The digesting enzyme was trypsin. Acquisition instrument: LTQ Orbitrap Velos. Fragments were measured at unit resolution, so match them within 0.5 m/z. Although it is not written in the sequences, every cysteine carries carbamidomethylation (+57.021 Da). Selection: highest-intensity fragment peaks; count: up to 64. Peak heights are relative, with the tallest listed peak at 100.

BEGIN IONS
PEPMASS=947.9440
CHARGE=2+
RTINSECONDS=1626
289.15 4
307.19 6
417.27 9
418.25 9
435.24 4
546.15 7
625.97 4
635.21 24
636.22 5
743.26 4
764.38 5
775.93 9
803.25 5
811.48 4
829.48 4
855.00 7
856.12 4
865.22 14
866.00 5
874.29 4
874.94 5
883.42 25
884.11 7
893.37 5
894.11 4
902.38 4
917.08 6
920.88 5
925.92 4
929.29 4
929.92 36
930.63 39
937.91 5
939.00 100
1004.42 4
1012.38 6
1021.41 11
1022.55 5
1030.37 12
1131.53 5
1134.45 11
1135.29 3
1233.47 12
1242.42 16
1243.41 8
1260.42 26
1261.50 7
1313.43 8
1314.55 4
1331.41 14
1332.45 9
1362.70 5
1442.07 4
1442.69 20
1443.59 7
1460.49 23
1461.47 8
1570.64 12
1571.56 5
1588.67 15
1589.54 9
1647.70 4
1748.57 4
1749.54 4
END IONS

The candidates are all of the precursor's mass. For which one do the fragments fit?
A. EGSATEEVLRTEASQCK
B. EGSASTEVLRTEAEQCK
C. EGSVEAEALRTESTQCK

B, EGSASTEVLRTEAEQCK. Matching b and y ions: 11 for A, 22 for B and 9 for C.

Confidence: confident, 99%
Peak labels:
307.19 y2
435.24 y3
546.15 y4-H2O
635.21 y5
636.22 y5 13C
743.26 b8-H2O
764.38 y6
775.93 y13++
811.48 y14++
855.00 y15++
865.22 y7
874.29 b9
883.42 y16++
939.00 precursor-H2O++
1004.42 y8-NH3
1012.38 b10-H2O
1021.41 y8
1022.55 y8 13C
1030.37 b10
1131.53 b11
1134.45 y9
1135.29 y9 13C
1233.47 y10
1242.42 b12-H2O
1260.42 b12
1261.50 b12 13C
1313.43 b13-H2O
1331.41 b13
1332.45 b13 13C
1362.70 y11
1442.69 b14-H2O
1460.49 b14
1461.47 b14 13C
1570.64 b15-H2O
1588.67 b15
1589.54 b15 13C
1748.57 b16
1749.54 b16 13C